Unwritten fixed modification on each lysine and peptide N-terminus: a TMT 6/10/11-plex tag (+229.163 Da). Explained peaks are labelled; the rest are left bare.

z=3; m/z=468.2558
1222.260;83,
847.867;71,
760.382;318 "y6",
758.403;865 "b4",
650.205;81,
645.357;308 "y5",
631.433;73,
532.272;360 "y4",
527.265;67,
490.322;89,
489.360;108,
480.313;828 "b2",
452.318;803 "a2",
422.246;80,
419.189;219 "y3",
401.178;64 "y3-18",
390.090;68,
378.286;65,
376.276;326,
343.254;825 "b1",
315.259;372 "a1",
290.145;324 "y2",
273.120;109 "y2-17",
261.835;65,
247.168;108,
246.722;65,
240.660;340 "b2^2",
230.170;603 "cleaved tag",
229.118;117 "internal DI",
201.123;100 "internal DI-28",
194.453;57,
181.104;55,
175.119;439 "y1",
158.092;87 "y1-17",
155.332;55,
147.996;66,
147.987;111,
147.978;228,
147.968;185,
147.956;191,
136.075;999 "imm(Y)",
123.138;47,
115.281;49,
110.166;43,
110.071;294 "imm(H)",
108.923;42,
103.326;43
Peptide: LHYDILEDR
Estimated confidence: confident, 99%
Mods: only the fixed ones | Mass error: +0.0 ppm | Cleavages seen: 8 of 8

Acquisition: Species of origin: Canis lupus familiaris. The proteins underwent trypsin digestion. The measurements were made on Orbitrap Fusion Lumos.